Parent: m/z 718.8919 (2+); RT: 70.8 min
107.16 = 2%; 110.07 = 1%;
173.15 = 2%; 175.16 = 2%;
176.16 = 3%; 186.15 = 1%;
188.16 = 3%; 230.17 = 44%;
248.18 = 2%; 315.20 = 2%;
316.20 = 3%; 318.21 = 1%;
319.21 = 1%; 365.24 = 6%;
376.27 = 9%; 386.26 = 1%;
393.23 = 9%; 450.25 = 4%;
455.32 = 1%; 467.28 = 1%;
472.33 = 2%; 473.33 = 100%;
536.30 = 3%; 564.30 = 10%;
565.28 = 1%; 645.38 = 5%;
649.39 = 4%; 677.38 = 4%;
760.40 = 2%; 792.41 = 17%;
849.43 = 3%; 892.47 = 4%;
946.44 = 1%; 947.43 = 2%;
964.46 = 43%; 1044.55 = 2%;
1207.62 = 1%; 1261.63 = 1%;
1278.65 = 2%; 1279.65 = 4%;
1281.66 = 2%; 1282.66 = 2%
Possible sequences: {"(tmt)-YGNLDGDPK(tmt)": "secure"}
Modifications: a TMT 6/10/11-plex tag on the N-terminus and a TMT 6/10/11-plex tag on K9
Theoretical neutral mass: 1435.7713 Da
Intensity explained: 85%
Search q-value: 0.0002
Protein match: Phosphatidylinositol-3-phosphate phosphatase MTMR7 (Mtmr7, Q9Z2C9)
Protein positions: 385-393
Organism: Mus musculus
Ions assigned: cleaved tag (230.17), a1 (365.24), y1 (376.27), b1 (393.23), b2 (450.25), y2-H2O (455.32), y2 (473.33), a3 (536.30), b3 (564.30), y4 (645.38), a4 (649.39), b4 (677.38), y5 (760.40), b5 (792.41), b6 (849.43), b7-H2O (946.44), b7-NH3 (947.43), b7 (964.46), y8 (1044.55)

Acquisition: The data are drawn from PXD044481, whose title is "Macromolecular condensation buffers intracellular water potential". Taxon: Mus musculus. The digesting enzyme was trypsin. Spectra from Q Exactive, fragmentation method HCD.